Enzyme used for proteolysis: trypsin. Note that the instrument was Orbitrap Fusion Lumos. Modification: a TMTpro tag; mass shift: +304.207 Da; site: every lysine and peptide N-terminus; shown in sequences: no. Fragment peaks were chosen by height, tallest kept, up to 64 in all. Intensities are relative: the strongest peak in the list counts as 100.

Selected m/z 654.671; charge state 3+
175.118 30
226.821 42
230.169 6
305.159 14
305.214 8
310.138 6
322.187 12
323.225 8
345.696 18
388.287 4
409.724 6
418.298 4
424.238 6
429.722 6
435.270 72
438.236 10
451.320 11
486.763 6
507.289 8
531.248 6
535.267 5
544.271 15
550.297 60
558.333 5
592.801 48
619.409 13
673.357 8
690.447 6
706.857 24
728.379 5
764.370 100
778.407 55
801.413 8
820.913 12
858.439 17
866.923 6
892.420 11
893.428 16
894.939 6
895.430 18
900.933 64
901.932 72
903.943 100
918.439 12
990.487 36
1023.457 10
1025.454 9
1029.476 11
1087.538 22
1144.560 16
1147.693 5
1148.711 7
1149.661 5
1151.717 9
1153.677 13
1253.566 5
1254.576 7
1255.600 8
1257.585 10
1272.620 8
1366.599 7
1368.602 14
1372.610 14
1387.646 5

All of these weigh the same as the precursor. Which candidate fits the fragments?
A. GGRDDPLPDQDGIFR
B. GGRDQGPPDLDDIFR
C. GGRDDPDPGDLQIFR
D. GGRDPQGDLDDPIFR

B, which is GGRDQGPPDLDDIFR.

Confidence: 0.99
Assignments:
y1 +R: 175.12
y2 +F: 322.19
y3 +I: 435.27
y4 +D: 550.30
y6 +LD: 778.41
y7 +D: 893.43
y8 +P: 990.49
y9 +P: 1087.54
y9++: 544.27
y10 +G: 1144.56
y11 +Q: 1272.62
y12 +D: 1387.65
b4++: 345.70
b5++ +Q: 409.72
b6++ +G: 438.24
b7++ +P: 486.76
b9++ +PD: 592.80
b11++ +LD: 706.86
b12++ +D: 764.37
b13++ +I: 820.91
y2-NH3: 305.16
y9-H2O++: 535.27
y11-NH3: 1255.60
b3-NH3: 558.33
b4-NH3: 673.36
b5-NH3: 801.41
b6-NH3: 858.44
b6-NH3++: 429.72
internal PPD: 310.14
whole tag: 305.21